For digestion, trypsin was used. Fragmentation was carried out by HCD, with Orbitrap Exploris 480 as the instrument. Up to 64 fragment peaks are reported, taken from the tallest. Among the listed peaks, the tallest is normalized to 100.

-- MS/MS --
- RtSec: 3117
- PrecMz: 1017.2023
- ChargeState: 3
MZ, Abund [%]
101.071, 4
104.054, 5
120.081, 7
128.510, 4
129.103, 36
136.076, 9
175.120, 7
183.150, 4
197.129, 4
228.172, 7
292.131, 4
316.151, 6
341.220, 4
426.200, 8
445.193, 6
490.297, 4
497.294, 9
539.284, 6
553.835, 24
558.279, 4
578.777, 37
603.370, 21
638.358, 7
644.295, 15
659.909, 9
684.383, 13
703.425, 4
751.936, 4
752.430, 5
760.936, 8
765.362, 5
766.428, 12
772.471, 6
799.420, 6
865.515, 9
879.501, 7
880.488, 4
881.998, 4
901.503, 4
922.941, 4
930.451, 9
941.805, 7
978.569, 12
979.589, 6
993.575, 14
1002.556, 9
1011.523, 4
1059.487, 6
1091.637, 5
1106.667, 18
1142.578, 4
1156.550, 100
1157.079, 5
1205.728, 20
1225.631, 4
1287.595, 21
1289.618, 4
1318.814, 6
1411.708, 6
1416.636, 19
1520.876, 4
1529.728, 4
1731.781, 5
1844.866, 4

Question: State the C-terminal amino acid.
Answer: It is arginine (R).

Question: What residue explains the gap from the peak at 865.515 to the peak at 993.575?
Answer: Gap 128.060: glutamine (Q), residue mass 128.059.

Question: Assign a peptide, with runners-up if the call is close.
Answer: KVPVNDIVQLVISDIEMPEMDGHTLTR (near certain)

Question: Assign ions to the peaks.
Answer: [(101.071, "imm Q"), (104.054, "imm M"), (175.120, "y1"), (197.129, "int VP"), (228.172, "b2"), (316.151, "int ISD"), (341.220, "int IVQ"), (426.200, "int PVND"), (445.193, "int SDIE"), (490.297, "y4"), (497.294, "b9++"), (539.284, "int PVNDI"), (553.835, "b10++"), (578.777, "y10++"), (603.370, "b11++"), (638.358, "int PVNDIV"), (644.295, "y11++"), (659.909, "b12++"), (684.383, "y6"), (703.425, "b13++"), (751.936, "b14-H2O++"), (752.430, "b14-NH3++"), (760.936, "b14++"), (765.362, "y13++"), (799.420, "y7"), (865.515, "b8"), (881.998, "b16++"), (922.941, "y16++"), (930.451, "y8"), (993.575, "b9"), (1011.523, "precursor-NH3+++"), (1059.487, "y9"), (1106.667, "b10"), (1142.578, "y20++"), (1156.550, "y10"), (1205.728, "b11"), (1287.595, "y11"), (1318.814, "b12"), (1411.708, "y25++"), (1416.636, "y12"), (1520.876, "b14"), (1529.728, "y13"), (1731.781, "y15"), (1844.866, "y16")]

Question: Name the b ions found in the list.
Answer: b2, b8, b9, b10, b11, b12, b13, b14 and b16.

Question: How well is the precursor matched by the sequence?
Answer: By calculation the m/z is 1017.1947, which means an error of +7.4 ppm.

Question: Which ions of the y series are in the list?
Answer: y1, y4, y6, y7, y8, y9, y10, y11, y12, y13, y15, y16, y20 and y25.